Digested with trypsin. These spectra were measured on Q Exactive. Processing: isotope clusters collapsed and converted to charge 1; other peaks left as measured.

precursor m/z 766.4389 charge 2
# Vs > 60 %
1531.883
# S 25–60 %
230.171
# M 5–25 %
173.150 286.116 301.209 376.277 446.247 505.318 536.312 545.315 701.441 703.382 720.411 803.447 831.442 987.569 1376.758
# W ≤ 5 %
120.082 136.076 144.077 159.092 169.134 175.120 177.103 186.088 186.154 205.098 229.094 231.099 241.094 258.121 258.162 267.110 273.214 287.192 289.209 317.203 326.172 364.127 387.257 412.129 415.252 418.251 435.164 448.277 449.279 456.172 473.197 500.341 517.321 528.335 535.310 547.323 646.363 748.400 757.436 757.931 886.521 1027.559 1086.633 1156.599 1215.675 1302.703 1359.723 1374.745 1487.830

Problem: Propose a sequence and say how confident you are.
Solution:
1) [TMT6plex]-SEVTGQPVEK[TMT6plex] - 99%

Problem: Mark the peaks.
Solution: 376.277 y1, 505.318 y2, 701.441 y4, 415.252 y5++, 886.521 y6, 987.569 y7, 1086.633 y8, 1215.675 y9, 317.203 b1, 446.247 b2, 545.315 b3, 646.363 b4, 703.382 b5, 831.442 b6, 1027.559 b8, 1156.599 b9, 535.310 y8-NH3++, 289.209 a1, 418.251 a2, 517.321 a3, 803.447 a6, 757.436 prec-H2O++, 757.931 prec-NH3++, 1531.883 prec, 326.172 int(PVE), 230.171 intact tag